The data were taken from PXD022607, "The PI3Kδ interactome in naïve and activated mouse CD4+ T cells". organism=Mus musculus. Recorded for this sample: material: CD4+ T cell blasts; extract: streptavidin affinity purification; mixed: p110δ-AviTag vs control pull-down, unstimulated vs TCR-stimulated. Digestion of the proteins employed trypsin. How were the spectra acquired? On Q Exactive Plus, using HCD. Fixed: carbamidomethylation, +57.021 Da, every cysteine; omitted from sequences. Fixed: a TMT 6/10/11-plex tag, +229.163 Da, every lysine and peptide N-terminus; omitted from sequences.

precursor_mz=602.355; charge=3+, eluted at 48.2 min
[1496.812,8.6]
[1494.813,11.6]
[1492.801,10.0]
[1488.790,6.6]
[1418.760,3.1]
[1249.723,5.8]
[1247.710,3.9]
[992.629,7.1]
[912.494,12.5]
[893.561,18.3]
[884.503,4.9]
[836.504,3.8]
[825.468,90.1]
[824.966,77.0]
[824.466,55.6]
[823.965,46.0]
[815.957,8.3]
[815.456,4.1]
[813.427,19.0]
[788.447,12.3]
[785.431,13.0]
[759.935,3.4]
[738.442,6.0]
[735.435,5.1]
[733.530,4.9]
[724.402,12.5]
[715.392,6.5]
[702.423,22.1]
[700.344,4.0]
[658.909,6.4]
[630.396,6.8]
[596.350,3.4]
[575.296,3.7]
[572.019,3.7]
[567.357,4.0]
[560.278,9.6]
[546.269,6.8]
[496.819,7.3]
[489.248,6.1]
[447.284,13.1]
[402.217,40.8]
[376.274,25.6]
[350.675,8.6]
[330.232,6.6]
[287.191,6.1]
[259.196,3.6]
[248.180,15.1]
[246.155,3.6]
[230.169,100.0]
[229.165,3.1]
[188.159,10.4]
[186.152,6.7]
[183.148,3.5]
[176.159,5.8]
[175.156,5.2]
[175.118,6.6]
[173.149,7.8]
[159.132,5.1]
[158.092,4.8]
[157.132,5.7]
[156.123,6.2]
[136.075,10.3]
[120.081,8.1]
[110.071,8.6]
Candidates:
1. GDSGGPLVCKK, 0.99
Modifications: only the fixed ones
Elemental formula: C70[13C]12H140N17[15N]3O22S
Theoretical neutral mass: 1804.0485 Da
Matched intensity: 40%
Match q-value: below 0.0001
Residues whose order the peaks leave open: G5-P6
Fragment ions:
230.169 → tag ion
259.196 → a1
287.191 → b1
376.274 → y1
402.217 → b2
447.284 → y3 2+
489.248 → b3
496.819 → y4 2+
546.269 → b4
596.350 → precursor-H2O 3+
630.396 → y7 2+
658.909 → y8 2+
700.344 → b6
702.423 → y9 2+
715.392 → b10 2+
733.530 → y2
759.935 → y10 2+
785.431 → a7
813.427 → b7
884.503 → a8
893.561 → y3
912.494 → b8
992.629 → y4